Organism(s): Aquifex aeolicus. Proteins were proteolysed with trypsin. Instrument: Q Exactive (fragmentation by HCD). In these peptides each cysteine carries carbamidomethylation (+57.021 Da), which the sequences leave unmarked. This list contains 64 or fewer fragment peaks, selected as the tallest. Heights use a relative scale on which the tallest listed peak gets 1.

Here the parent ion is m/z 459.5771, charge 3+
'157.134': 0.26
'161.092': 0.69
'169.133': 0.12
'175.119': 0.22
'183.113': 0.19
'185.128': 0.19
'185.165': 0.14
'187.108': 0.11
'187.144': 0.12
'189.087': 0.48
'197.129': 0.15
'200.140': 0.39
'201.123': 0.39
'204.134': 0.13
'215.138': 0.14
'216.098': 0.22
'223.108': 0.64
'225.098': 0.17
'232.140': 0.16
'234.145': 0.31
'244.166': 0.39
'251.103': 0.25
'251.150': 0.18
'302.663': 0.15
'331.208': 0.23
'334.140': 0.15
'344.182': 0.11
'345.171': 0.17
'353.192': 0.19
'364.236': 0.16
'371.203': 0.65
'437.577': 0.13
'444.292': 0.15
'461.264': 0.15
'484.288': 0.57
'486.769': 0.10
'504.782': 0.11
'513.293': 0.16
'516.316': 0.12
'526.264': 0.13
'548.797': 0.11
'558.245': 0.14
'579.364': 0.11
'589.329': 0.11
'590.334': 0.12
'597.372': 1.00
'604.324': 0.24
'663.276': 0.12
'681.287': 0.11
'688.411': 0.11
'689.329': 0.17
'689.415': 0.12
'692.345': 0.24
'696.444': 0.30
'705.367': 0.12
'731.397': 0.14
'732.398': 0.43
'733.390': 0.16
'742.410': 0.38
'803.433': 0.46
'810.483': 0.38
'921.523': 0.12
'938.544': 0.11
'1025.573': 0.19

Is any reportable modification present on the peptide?
None.

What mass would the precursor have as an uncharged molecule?
Neutral mass: 1375.709 Da; formula: (m/z − 1.00728) × 3.

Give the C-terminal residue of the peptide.
The residue is lysine (K).

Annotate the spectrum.
161.092: a2, 189.087: b2, 234.145: y2, 334.140: b3-18, 353.192: y3-18, 364.236: internal LLH, 371.203: y3, 461.264: y8-17(2+), 484.288: y4, 504.782: y9-17(2+), 513.293: y9(2+), 579.364: y5-18, 597.372: y5, 663.276: b6-18, 681.287: b6, 696.444: y6, 810.483: y7, 921.523: y8-17, 938.544: y8, 1025.573: y9

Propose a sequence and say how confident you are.
1. TSYSQNVLLHSK	99%

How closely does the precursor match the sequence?
Calculated m/z: 459.5771; error: -0.1 ppm.

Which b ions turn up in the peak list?
b2 and b6.

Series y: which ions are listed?
y2, y3, y4, y5, y6, y7, y8 and y9.